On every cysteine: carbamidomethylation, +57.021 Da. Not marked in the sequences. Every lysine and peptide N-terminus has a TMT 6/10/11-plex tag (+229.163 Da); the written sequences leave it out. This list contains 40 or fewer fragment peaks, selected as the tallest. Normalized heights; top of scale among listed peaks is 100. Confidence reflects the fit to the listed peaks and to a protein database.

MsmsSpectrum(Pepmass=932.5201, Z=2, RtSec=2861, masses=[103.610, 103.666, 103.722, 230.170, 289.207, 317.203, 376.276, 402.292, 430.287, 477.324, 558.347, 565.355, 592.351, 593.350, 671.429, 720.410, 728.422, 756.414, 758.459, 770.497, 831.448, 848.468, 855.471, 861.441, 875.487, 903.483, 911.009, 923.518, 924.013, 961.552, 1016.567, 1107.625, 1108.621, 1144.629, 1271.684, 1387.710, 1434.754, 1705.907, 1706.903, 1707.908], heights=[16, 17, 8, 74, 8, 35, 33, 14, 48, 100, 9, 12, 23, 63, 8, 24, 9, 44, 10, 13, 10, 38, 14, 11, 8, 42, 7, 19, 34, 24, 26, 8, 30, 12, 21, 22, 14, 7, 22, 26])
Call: SLYYFIQQDTK (confident)
Formula: C82[13C]8H136N16[15N]2O24 | Error: +3.9 ppm | Bonds covered: 10 of 10 | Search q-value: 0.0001 | Precursor neutral mass: 1863.026 Da
Ions assigned: 230.170 [cleaved tag]; 289.207 [a1]; 317.203 [b1]; 376.276 [y1]; 402.292 [a2]; 430.287 [b2]; 477.324 [y2]; 565.355 [a3]; 592.351 [y3]; 593.350 [b3]; 720.410 [y4]; 728.422 [a4]; 756.414 [b4]; 831.448 [y5-NH3]; 848.468 [y5]; 875.487 [a5]; 903.483 [b5]; 923.518 [precursor-H2O 2+]; 924.013 [precursor-H2O 2+ isotope]; 961.552 [y6]; 1016.567 [b6]; 1108.621 [y7]; 1144.629 [b7]; 1271.684 [y8]; 1387.710 [b9]; 1434.754 [y9]

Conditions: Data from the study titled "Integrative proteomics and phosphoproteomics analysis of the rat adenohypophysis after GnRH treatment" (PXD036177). The sample was obtained from Rattus norvegicus. Experimental condition: material: adenohypophysis; multiplexed conditions: negative control and GnRH (gonadorelin) treated. Digestion: trypsin. Fragmentation by HCD; spectra measured on Q Exactive HF.